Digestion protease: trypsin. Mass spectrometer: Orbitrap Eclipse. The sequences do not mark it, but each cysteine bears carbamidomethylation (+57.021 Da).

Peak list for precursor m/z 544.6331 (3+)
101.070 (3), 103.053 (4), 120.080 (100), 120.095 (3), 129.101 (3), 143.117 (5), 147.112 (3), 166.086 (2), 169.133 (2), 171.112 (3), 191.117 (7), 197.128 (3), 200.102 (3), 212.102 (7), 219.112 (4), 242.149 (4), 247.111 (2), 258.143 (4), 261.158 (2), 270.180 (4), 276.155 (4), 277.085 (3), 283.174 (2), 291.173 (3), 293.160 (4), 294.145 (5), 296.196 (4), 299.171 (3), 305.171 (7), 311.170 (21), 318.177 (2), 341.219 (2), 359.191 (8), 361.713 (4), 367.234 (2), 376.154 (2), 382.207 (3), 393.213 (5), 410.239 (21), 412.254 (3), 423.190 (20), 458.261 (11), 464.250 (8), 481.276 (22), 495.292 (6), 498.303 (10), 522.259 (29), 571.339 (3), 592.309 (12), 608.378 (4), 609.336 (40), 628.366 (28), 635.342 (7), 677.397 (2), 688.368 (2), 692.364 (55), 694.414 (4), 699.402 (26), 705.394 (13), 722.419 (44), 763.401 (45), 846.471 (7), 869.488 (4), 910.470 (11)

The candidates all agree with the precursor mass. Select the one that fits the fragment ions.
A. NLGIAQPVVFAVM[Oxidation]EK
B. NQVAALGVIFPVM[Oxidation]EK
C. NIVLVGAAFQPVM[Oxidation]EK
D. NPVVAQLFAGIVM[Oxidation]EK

It's D: NPVVAQLFAGIVM[Oxidation]EK. Compare the matched b and y ions: 5 for A, 5 for B, 5 for C and 17 for D.

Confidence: 99%
Ion assignments:
imm. Q 101.070
imm. F 120.080
y1-H2O 129.101
internal VA-CO 143.117
y1 147.112
internal PV-CO 169.133
internal VA 171.112
internal FA-CO 191.117
internal PV 197.128
internal AQ 200.102
b2 212.102
internal FA 219.112
internal QL 242.149
internal VM[Oxidation] 247.111
y2-H2O 258.143
internal LF 261.158
internal VVA 270.180
y2 276.155
internal M[Oxidation]E 277.085
a3 283.174
b3-H2O 293.160
b3-NH3 294.145
internal PVV 296.196
internal VAQ 299.171
b3 311.170
y5++ 318.177
internal AGIV 341.219
y3-CH4SO 359.191
internal PVVA 367.234
internal VM[Oxidation]E 376.154
y7++ 382.207
b4-NH3 393.213
b4 410.239
internal VAQL 412.254
y3 423.190
y4-CH4SO 458.261
b5-NH3 464.250
b5 481.276
internal PVVAQ 495.292
y4 522.259
b6-NH3 592.309
internal PVVAQL 608.378
b6 609.336
y6-CH4SO 628.366
y5 635.342
y6 692.364
y7-CH4SO 699.402
b7-NH3 705.394
b7 722.419
y7 763.401
y8-CH4SO 846.471
b8 869.488
y8 910.470